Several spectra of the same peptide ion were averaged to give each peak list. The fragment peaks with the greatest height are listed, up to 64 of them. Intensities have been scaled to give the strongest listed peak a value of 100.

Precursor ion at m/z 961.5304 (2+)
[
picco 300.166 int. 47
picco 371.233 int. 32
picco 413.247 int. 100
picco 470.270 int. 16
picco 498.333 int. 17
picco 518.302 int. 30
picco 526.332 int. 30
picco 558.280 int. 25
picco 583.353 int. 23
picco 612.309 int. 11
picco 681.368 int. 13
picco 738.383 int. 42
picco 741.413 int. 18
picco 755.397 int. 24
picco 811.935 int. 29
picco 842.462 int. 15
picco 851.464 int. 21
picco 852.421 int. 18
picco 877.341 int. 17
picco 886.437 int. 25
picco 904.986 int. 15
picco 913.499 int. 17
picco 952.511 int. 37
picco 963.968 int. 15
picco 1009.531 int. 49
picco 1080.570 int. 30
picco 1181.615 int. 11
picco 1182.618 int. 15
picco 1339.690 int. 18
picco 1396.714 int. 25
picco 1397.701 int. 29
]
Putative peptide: LWLIGGTTAGTLGYFPVR (firm, 99%)
Intensity explained: 86%; Order not shown by the fragments: G6-T7, P16-R18
Ions assigned: {"b3": 413.247, "y9": 1009.531, "b2": 300.166, "y6": 738.383, "y8": 952.511, "y3": 371.233, "y10": 1080.570, "b4": 526.332, "y4": 518.302, "y16^2": 811.935, "y14 isotope": 1397.701, "y14": 1396.714, "y15^2": 755.397, "b5": 583.353, "y7": 851.464, "b7": 741.413, "y13": 1339.690, "a4": 498.333, "b9": 913.499, "internal WLIG": 470.270, "y11 isotope": 1182.618, "b8": 842.462, "y17^2": 904.986, "y5": 681.368, "y11": 1181.615}

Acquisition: The sample originates from Zea mays. Acquired with CID fragmentation.